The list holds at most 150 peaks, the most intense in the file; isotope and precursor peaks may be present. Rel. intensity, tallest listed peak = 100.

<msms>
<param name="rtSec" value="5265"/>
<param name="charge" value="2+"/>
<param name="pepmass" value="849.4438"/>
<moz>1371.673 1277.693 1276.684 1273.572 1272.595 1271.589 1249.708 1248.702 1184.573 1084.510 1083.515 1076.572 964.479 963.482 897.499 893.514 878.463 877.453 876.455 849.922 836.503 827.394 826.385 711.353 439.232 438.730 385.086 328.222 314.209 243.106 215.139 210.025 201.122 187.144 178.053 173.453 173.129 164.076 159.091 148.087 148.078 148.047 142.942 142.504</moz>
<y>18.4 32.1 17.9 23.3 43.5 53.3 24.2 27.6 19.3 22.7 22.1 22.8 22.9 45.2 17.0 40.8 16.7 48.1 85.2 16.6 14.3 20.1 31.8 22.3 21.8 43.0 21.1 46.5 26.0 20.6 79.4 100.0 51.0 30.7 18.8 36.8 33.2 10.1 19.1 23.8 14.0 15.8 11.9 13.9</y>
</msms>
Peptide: TLLVSTSAVDNNEAQK(+8)
Probability correct: 90%
Formula: C64[13C]6H120N18[15N]2O28 | Calculated mass: 1696.8723 Da | Backbone bonds with an ion: 7 of 15 | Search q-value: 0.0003 | Protein match: RNA-binding protein 26 (RBM26, Q5T8P6) | Location: 710-725 | Taxon: Homo sapiens | Precursor neutral mass: 1696.873 Da
Peak assignments: b2 215.139 | y12 1271.589 | b3 328.222 | y12 isotope 1272.595 | y7 826.385 | a2 187.144 | y10 isotope 1084.510 | y6 711.353 | y10 1083.515 | y7 isotope 827.394 | y11 1184.573

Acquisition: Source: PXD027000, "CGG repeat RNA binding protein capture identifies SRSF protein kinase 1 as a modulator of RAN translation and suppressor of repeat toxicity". The sample analysed here came from Homo sapiens. Experimental condition: strain: HEK293T; material: cells; extract: FLAG pull-down of PP7-tagged RNA. Proteolysis was carried out with trypsin. Recorded with HCD fragmentation (instrument: Orbitrap Fusion).